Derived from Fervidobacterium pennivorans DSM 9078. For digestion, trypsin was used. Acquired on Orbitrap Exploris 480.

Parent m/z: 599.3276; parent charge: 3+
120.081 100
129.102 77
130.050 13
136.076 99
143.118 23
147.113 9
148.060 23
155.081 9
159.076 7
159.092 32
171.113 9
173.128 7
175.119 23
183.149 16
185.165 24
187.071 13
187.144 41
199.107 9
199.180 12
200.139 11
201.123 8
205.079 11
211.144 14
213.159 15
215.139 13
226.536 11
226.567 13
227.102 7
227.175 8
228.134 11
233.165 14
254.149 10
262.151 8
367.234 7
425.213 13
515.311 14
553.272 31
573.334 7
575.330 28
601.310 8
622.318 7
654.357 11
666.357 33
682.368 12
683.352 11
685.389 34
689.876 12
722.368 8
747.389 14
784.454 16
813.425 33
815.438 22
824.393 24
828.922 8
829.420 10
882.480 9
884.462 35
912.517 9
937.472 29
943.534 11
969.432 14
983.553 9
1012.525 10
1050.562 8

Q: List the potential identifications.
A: KAITVGDVQAFIQYSR [almost certain, 99%]

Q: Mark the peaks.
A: 120.081 = imm(F), 136.076 = imm(Y), 175.119 = y1, 200.139 = b2, 262.151 = y2, 425.213 = y3, 553.272 = y4, 666.357 = y5, 685.389 = b7, 784.454 = b8, 813.425 = y6, 884.462 = y7, 912.517 = b9, 983.553 = b10, 1012.525 = y8